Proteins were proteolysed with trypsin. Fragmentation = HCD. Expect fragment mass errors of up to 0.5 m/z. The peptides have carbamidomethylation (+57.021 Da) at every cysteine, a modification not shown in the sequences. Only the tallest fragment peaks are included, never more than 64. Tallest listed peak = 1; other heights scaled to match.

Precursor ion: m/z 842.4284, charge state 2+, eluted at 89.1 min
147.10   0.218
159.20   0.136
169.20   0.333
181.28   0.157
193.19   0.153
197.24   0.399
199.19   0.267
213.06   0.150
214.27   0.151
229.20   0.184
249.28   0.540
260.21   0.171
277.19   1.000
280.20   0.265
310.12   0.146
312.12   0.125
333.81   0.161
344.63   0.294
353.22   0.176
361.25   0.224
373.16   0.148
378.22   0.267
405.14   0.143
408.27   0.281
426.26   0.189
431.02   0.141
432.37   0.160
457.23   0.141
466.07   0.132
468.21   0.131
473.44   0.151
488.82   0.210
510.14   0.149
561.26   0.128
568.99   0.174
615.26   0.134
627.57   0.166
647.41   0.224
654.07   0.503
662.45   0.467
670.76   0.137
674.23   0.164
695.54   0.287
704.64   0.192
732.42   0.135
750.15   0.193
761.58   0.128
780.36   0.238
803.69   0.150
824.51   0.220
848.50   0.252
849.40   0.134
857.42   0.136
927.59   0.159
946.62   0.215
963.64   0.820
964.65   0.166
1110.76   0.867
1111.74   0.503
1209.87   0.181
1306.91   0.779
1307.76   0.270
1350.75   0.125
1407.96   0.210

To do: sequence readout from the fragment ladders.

For precursor m/z 842.4284 and charge 2+: neutral mass 1682.842 Da.

y series, C-terminal end first, starting from the mass of water plus a proton (19.018):
y1 147.10: +128.08 = K/Q
y2 260.21: +113.11 = L/I
y3 361.25: +101.04 = T
y4 432.37: +71.12 = A
y5 561.26: +128.89 = E
y6 662.45: +101.19 = T
y7 761.58: +99.13 = V
y8 848.50: +86.92 = S
y9 963.64: +115.14 = D
y10 1110.76: +147.12 = F
y11 1209.87: +99.11 = V
y12 1306.91: +97.04 = P
y13 1407.96: +101.05 = T
Subtract the last y ion from the whole peptide (MH+): 275.89 = maybe E + F, or E + M(+15.99), or L/I + Y; order not shown

In the b series, reading runs from the N-terminus and begins at a proton (1.007):
b2 277.19: +276.18 = maybe E + F, or E + M(+15.99), or L/I + Y; order not shown
b3 378.22: +101.03 = T

These singly charged ions give only part of the sequence: {276.18}TPVFDSVTEATL(K/Q). Mass does not tell L from I, so L stands for either.

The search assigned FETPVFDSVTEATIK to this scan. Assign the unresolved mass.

- FE: calculated 276.111, observed 276.18
The peptide's calculated mass is 1682.840 Da.

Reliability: almost certain, 99%
Explained peaks:
277.19: b2
1110.76: y10
963.64: y9
1306.91: y12
249.28: a2
654.07: y12 2+
1111.74: y10 13C
662.45: y6
1307.76: y12 13C
378.22: b3
848.50: y8
361.25: y3
147.10: y1
946.62: y9-NH3
1407.96: y13
704.64: y13 2+
1209.87: y11
260.21: y2
964.65: y9 13C
432.37: y4
457.23: b4-H2O
849.40: y8 13C
561.26: y5
761.58: y7